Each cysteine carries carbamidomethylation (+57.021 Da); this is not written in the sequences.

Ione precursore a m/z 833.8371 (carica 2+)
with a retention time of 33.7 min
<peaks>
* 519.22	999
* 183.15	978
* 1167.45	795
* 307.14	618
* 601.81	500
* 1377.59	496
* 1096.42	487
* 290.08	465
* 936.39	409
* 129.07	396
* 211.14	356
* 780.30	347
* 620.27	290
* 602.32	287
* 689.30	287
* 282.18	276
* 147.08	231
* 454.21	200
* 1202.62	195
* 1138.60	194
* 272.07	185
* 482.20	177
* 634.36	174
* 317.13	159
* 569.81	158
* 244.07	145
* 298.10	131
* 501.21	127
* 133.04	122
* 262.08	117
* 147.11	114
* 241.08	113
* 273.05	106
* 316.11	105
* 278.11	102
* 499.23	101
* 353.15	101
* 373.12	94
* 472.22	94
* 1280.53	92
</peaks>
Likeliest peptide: ECPIACGVCTPDCK - 99%
Mass error: -1.4 ppm; Bond coverage: 10 of 13; Precursor neutral mass: 1665.660 Da; Order not fixed by the main ion series: E1-C2, G7-V8, P11-D12
Assigned peaks: y1 at 147.11, y2 at 307.14, y4 at 519.22, y5 at 620.27, y6 at 780.30, y8 at 936.39, y9 at 1096.42, y10 at 1167.45, y11 at 1280.53, y12 at 1377.59, y12^2+ at 689.30, b2 at 290.08, y4-H2O at 501.21, b2-H2O at 272.07, b4-H2O at 482.20, a2 at 262.08, PI-CO internal at 183.15, PI internal at 211.14, PIA internal at 282.18, CGV internal at 317.13, PDC internal at 373.12, PIACG internal at 499.23, imm(C(cam)) at 133.04

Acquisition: The sample under study is from Phaeocystis antarctica. The study examines how the Antarctic haptophyte Phaeocystis antarctica responds to a matrix of iron and vitamin B12 conditions, testing whether it requires B12. Cultures were analysed by label-free shotgun proteomics with proteogenomics, which detected a B12-independent methionine synthase fusion protein (MetE-fusion). Protein cleavage by trypsin. Mass spectrometer: Q Exactive.